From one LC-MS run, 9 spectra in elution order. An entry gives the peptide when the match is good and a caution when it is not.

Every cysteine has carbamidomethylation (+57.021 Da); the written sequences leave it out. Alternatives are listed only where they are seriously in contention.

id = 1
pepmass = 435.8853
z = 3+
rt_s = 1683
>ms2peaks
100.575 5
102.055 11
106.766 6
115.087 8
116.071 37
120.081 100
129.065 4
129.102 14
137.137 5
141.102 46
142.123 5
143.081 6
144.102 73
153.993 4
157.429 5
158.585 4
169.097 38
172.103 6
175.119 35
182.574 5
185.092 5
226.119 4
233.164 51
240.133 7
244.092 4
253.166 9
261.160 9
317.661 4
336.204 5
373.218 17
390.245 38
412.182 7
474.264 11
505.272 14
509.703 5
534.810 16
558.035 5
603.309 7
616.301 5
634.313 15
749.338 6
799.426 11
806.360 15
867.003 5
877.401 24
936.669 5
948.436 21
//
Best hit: FLPAAGDEN(+0.98)SKR
Assignment confidence: 99%
Modified residues: deamidation on N9
Calculated mass: 1304.6361 Da
From protein: 28S rRNA (cytosine-C(5))-methyltransferase (Nop2, Q922K7)
Location: 32-43
Residues the ladder does not order: F1-L2, S10-K11
Ions assigned: 120.08 immonium F, 233.16 a(2), 141.10 int(PA-CO), 169.10 int(PA), 390.25 y(3), 175.12 y(1), 877.40 y(8), 948.44 y(9), 373.22 y(3)-NH3, 806.36 y(7), 634.31 y(5), 505.27 y(4), 102.06 immonium E, 261.16 b(2), 115.09 int(AA-CO), 240.13 int(PAA), 412.18 int(PAAGD), 143.08 int(AA), 749.34 y(6), 616.30 y(5)-H2O, 244.09 int(AGD), 129.07 int(AG), 317.66 y(5)^2

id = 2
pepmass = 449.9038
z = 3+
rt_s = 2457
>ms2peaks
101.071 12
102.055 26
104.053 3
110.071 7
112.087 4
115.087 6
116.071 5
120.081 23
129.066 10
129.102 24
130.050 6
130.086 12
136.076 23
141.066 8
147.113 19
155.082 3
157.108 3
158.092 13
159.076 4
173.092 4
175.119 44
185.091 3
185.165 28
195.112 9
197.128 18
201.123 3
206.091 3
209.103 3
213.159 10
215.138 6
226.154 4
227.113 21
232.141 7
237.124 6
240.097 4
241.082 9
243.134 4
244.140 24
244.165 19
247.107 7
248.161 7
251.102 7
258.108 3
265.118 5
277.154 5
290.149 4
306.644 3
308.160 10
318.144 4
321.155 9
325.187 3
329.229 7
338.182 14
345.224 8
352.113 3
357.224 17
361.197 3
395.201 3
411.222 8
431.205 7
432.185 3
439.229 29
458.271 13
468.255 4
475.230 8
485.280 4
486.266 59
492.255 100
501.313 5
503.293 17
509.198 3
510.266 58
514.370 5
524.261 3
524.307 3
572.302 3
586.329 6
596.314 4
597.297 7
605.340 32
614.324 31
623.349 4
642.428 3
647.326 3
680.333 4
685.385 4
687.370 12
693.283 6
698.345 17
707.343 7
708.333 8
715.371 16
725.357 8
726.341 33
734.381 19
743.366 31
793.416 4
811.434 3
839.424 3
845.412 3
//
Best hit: none found

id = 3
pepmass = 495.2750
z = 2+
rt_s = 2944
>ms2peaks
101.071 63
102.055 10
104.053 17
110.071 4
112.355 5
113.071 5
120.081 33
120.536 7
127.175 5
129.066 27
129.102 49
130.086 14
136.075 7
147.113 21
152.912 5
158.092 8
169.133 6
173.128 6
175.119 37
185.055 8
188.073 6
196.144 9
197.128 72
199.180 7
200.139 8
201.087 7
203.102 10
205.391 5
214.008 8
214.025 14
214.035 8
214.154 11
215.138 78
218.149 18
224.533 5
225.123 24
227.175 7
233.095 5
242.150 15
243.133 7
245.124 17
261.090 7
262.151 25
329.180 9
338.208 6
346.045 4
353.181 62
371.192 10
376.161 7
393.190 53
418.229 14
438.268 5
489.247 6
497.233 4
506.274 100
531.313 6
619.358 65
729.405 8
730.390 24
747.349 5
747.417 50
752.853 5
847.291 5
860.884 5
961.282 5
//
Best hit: EIQILMSR
Assignment confidence: 99%
Modified residues: none
Calculated mass: 988.5376 Da
From protein: Nucleolar protein 14 (Nop14, Q8R3N1)
Location: 225-232
Residues the ladder does not order: E1-I2
Ions assigned: 506.27 y(4), 215.14 a(2), 619.36 y(5), 101.07 immonium Q, 353.18 b(3)-H2O, 393.19 y(3), 747.42 y(6), 175.12 y(1), 262.15 y(2), 730.39 y(6)-NH3, 225.12 b(2)-H2O, 245.12 y(2)-NH3, 104.05 immonium M, 242.15 int(IQ), 214.15 int(IQ-CO), 102.06 a(1), 371.19 b(3), 158.09 y(1)-NH3, 729.41 y(6)-H2O, 243.13 b(2), 199.18 int(IL-CO), 376.16 y(3)-NH3, 227.18 int(IL), 489.25 y(4)-NH3

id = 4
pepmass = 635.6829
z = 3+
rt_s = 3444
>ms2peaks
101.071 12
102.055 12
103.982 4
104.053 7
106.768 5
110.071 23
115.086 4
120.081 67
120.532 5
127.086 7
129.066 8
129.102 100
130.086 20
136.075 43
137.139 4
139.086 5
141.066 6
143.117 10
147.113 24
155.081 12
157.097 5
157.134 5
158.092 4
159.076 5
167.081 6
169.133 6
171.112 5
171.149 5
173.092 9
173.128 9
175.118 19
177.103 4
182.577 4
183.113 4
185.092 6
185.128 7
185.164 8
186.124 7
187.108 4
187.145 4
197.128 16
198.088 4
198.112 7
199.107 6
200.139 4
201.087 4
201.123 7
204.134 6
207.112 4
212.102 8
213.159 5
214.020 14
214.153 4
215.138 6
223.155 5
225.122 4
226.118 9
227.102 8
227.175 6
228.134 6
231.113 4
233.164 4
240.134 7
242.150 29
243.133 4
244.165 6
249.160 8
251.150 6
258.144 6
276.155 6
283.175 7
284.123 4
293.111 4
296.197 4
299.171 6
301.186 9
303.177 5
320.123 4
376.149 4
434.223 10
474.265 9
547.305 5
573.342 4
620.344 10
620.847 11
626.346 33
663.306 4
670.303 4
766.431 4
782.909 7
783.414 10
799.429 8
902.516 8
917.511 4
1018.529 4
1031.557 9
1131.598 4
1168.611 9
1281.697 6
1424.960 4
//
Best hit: AGLVGPELHEK(+114.03)LLSAEK
Assignment confidence: 85%
Not ruled out: something else (confidence 15%)
Modified residues: glutarylation on K11
Calculated mass: 1904.0255 Da
From protein: Plectin (Plec, Q9QXS1)
Location: 3228-3244
Residues the ladder does not order: G5-E7, K11-L12, S14-A15
Ions assigned: 129.10 y(1)-H2O, 242.15 b(3), 147.11 y(1), 110.07 immonium H, 130.09 y(1)-NH3, 101.07 a(2), 102.06 immonium E, 783.41 y(13)^2 M+1, 434.22 y(4), 1168.61 y(9), 1031.56 y(8), 902.52 y(7), 129.07 b(2), 782.91 y(13)^2, 258.14 y(2)-H2O, 276.16 y(2), 1281.70 y(10), 547.31 y(5), 284.12 int(GPE), 214.15 a(3), 917.51 y(16)^2

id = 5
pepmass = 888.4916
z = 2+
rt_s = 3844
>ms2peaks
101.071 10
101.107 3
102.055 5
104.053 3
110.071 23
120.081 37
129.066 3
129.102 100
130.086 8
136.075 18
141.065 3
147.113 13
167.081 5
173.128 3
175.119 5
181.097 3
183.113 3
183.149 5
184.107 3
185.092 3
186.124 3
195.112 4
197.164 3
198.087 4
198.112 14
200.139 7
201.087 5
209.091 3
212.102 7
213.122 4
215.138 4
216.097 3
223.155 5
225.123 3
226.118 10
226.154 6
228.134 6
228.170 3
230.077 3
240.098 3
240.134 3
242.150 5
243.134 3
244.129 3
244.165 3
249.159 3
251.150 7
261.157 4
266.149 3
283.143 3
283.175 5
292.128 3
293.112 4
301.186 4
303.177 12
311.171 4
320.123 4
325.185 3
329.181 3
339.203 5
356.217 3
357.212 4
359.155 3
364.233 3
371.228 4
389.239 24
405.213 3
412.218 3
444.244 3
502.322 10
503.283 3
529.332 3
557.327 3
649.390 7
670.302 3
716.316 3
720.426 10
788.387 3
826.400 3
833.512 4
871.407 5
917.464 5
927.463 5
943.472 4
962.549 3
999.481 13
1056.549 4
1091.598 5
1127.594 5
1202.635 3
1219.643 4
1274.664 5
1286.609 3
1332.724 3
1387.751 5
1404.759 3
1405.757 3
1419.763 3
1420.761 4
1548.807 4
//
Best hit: KVESLQEEIAFLK(+114.03)K
Assignment confidence: 90%
Modified residues: glutarylation on K13
Calculated mass: 1774.9717 Da
From protein: Vimentin (Vim, P20152)
Location: 223-236
Residues the ladder does not order: K1-V2
Ions assigned: 129.10 y(1)-H2O, 120.08 immonium F, 389.24 y(2), 147.11 y(1), 720.43 y(5), 101.07 immonium Q, 502.32 y(3), 130.09 y(1)-NH3, 649.39 y(4), 339.20 b(3)-H2O, 1387.75 b(12), 1091.60 y(8), 102.06 immonium E, 1274.66 b(11), 1127.59 b(10), 943.47 b(8), 833.51 y(6), 357.21 b(3), 1056.55 b(9), 311.17 int(SLQ-H2O), 1420.76 y(11) M+1, 1548.81 y(12), 371.23 y(2)-H2O, 1219.64 y(9), 101.11 a(1), 329.18 int(SLQ), 1202.64 y(9)-NH3, 503.28 int(FLK(+114.03)), 529.33 a(5), 228.17 b(2), 962.55 y(7), 444.24 b(4), 557.33 b(5), 1419.76 y(11), 1332.72 y(10)

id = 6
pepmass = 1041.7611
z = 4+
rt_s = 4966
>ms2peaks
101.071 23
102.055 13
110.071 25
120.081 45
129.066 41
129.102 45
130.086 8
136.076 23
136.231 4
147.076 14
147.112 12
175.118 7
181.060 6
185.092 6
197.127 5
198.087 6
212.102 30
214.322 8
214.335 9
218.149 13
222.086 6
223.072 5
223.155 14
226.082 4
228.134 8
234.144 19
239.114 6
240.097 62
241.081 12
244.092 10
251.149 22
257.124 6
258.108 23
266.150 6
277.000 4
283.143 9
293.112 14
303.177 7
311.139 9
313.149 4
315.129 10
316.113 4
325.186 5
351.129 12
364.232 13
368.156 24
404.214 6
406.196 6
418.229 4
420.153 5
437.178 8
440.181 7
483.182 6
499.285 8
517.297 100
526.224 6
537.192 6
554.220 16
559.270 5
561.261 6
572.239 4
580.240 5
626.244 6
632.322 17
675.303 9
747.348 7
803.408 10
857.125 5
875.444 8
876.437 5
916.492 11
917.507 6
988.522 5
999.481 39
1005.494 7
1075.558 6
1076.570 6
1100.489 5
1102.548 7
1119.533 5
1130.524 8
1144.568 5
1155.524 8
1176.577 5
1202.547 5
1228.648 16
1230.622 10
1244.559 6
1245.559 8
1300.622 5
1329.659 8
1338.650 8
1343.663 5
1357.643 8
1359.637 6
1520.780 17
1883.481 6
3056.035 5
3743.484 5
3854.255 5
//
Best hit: QQQEDM(+15.99)TILLSQVSTACLHCEKTLQQDDCRVVLAK selected as M+2
Assignment confidence: 50%
Not ruled out: something else (confidence 50%)
Ions assigned: 240.10 b(2)-NH3, 129.10 y(1)-H2O, 110.07 immonium H, 368.16 b(3)-NH3, 101.07 a(1), 218.15 y(2), 102.06 immonium E, 147.11 y(1), 130.09 y(1)-NH3, 1357.64 y(23)-NH3^2, 257.12 b(2), 239.11 b(2)-H2O, 1359.64 b(23)^2, 1076.57 y(9) M+1, 1075.56 y(9)

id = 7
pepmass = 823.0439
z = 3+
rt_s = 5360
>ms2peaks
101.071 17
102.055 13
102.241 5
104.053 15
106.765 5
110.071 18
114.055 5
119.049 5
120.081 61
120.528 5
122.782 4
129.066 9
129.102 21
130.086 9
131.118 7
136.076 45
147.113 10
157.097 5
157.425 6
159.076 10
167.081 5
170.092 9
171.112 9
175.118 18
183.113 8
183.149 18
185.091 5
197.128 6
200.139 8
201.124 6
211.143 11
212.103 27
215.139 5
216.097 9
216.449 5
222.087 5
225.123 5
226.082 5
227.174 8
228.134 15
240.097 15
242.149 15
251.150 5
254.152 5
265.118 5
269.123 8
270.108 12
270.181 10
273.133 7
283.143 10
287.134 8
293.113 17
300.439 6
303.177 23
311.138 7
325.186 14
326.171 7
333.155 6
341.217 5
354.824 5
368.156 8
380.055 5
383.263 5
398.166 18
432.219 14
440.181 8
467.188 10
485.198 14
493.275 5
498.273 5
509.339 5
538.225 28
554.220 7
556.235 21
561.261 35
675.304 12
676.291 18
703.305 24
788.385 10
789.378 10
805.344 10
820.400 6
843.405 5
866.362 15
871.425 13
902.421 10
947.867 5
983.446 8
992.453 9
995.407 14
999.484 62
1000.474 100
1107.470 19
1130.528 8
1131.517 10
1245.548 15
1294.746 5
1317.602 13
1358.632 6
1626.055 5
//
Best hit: not identified

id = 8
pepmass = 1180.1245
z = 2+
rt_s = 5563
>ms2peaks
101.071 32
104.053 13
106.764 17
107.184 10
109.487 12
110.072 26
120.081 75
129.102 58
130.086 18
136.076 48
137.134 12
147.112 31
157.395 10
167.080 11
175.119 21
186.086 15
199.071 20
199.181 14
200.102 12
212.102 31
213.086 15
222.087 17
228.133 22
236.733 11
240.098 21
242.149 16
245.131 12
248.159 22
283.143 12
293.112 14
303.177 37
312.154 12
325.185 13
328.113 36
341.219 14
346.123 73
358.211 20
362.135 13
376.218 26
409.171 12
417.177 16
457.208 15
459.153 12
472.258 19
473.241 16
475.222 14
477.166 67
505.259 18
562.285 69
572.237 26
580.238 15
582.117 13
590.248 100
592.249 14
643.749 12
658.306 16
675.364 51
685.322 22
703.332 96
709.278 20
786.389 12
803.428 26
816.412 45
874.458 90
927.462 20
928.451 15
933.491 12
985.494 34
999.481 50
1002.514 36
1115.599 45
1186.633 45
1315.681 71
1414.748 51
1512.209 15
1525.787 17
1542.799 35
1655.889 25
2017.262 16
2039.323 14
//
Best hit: DTEMLLLQVEALQAQLGEQTK selected as M+1
Assignment confidence: 99%
Modified residues: none
Calculated mass: 2357.2148 Da
From protein: Coiled-coil domain-containing protein 77 (Ccdc77, Q9CZH8)
Location: 217-237
Residues the ladder does not order: D1-E3
Ions assigned: 590.25 b(5), 703.33 b(6), 874.46 y(8), 346.12 b(3), 1315.68 y(12), 562.29 y(5), 477.17 b(4), 129.10 y(1)-H2O, 1414.75 y(13), 675.36 y(6), 816.41 b(7), 1186.63 y(11), 1115.60 y(10), 1002.51 y(9), 328.11 b(3)-H2O, 1542.80 y(14), 985.49 y(9)-NH3, 101.07 immonium Q, 147.11 y(1), 572.24 b(5)-H2O, 376.22 y(3), 803.43 y(7), 1655.89 y(15), 248.16 y(2), 685.32 b(6)-H2O, 228.13 int(QV), 199.07 b(2)-H2O, 358.21 y(3)-H2O, 130.09 y(1)-NH3, 505.26 y(4), 1525.79 y(14)-NH3, 242.15 int(LQ), 475.22 int(TEML), 341.22 int(LQV), 362.14 int(TEM), 104.05 immonium M, 245.13 int(ML), 459.15 b(4)-H2O, 200.10 int(QA), 786.39 y(7)-NH3

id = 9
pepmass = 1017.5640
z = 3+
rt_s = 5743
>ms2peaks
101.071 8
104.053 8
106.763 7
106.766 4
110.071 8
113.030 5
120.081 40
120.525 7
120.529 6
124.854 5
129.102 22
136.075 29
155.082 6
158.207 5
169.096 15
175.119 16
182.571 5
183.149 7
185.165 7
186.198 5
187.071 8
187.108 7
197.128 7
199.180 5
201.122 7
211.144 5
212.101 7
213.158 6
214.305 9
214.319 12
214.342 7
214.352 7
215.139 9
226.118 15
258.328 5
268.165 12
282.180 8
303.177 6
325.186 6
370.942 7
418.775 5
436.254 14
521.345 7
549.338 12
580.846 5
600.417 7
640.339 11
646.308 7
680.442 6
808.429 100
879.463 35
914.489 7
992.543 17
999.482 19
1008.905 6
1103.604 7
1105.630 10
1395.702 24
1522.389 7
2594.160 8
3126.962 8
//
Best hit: APQPPDLSLLAYEPLGPALLLAPAPAPAER selected as M+2
Assignment confidence: 90%
Modified residues: none
Calculated mass: 3047.6696 Da
Residues the ladder does not order: A1-P2, Q3-A11, Y12-E13, P14-L19, P23-A24, P25-E29
Ions assigned: 808.43 y(8), 879.46 y(9), 136.08 immonium Y, 1395.70 b(13), 992.54 y(10), 175.12 y(1), 169.10 b(2), 226.12 int(GPA), 436.25 int(PLGPA), 549.34 int(PLGPAL), 268.17 int(PLG), 640.34 y(6), 1105.63 y(11), 101.07 immonium Q, 282.18 int(PAL), 1103.60 b(11)

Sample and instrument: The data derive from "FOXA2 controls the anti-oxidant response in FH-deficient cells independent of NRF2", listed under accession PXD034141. Taxon: Mus musculus. Conditions of this sample: strain: Fh1-/- clone 1 cell line; material: cells; genotype: Fh1 knockout; time: 48 hours culture; extract: RIME immunoprecipitation, on-bead tryptic digest. The peptides result from digestion with trypsin. MS instrument: Q Exactive HF | fragmentation: HCD.